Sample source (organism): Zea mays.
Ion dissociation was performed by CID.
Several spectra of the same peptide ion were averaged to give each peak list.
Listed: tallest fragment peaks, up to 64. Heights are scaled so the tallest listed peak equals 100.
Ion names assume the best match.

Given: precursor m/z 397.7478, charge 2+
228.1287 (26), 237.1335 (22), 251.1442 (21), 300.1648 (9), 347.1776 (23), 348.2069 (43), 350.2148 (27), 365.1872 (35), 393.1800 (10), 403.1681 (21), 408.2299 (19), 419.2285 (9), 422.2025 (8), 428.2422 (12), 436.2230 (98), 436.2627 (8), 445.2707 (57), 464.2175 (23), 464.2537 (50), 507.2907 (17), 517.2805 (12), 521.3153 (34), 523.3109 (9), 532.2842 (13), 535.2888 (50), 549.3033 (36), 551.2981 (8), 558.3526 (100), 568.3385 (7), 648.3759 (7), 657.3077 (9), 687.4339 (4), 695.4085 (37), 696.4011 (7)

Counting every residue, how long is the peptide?
Peptide length = 7 residues.

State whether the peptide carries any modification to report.
No.

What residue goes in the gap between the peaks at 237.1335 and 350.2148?
The spacing of 113.0813 matches leucine or isoleucine (L/I), whose residue mass is 113.0841.

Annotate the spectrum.
y4 (445.27); y5 +L (558.35); y6 +H (695.41); y6(2+) (348.21); b2 +VH (237.13); b3 +L (350.21); b4 +N (464.25); b5 +A (535.29); b6 +L (648.38); y4-NH3 (428.24); b5-H2O (517.28); a4 (436.26); a5 (507.29); internal LN (228.13); internal HL (251.14); internal HLN (365.19); internal HLNA (436.22); y6+i (696.40)

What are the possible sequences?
{"VHLNALK": 0.99}